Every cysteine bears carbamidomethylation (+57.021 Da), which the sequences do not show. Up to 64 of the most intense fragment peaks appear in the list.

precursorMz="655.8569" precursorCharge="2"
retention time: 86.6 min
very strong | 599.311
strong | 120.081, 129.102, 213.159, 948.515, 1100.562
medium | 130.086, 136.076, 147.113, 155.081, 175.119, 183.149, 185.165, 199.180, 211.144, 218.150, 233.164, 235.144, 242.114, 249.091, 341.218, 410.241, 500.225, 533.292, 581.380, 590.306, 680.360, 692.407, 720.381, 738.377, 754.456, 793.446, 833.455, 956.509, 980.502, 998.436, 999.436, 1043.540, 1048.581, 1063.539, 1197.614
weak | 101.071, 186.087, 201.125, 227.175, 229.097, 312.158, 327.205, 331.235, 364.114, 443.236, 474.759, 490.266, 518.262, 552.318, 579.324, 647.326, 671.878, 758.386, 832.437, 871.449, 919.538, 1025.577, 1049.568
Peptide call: LPGSYLFSDIAK
ID confidence: 90%
Mods: none; Molecular formula: C62H95N13O18; Precursor error: +5.7 ppm; Share of listed intensity explained: 47%; Bonds covered: 10 of 11; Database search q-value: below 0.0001; Measured neutral mass: 1309.699 Da; Residues the ladder does not order: S8-D9
Marked peaks: [(120.081, "imm F"), (129.102, "y1-H2O"), (130.086, "y1-NH3"), (136.076, "imm Y"), (147.113, "y1"), (155.081, "int PG"), (183.149, "a2"), (201.125, "y2-NH3"), (211.144, "b2"), (218.150, "y2"), (242.114, "int PGS"), (331.235, "y3"), (490.266, "a5"), (518.262, "b5"), (533.292, "y5"), (590.306, "y11-H2O++"), (599.311, "y11++"), (680.360, "y6"), (793.446, "y7"), (956.509, "y8"), (1043.540, "y9"), (1100.562, "y10"), (1197.614, "y11")]
Likely interfering peptide: M(ox)TDPIADYLTR, 2+, precursor 656.31. Ions: y1 175.119, b2 249.091, y4 552.318, y6 738.377, y8 948.515, y9 1063.539

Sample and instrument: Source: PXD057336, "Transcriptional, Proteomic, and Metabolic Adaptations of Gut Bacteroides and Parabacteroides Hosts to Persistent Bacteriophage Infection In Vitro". The peptides result from digestion with trypsin. The spectra come from Orbitrap Exploris 480, and fragmentation was by HCD.